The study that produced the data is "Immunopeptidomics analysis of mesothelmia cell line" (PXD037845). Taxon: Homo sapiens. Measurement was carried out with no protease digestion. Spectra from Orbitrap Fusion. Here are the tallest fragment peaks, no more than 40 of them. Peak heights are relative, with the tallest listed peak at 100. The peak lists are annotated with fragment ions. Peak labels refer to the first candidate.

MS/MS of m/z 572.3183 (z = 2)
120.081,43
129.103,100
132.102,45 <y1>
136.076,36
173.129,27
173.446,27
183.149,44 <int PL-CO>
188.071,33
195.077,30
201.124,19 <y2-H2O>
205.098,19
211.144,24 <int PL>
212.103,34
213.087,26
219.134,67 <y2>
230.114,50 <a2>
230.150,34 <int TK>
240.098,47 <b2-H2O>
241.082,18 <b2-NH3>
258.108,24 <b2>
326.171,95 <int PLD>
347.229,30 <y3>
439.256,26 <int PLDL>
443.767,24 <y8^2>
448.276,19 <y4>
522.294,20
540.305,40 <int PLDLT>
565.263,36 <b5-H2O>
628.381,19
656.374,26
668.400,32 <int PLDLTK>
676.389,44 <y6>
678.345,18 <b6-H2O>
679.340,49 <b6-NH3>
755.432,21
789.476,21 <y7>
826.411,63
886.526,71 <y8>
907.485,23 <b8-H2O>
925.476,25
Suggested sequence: QEPLDLTKSL (0.99)
Chemical formula: C50H86N12O18; Monoisotopic mass: 1142.6183 Da; Cleavages seen: 7 of 9; Protein match: Cordon-bleu protein-like 1 (COBLL1, Q53SF7); Order not fixed by the main ion series: Q1-E2, D5-L6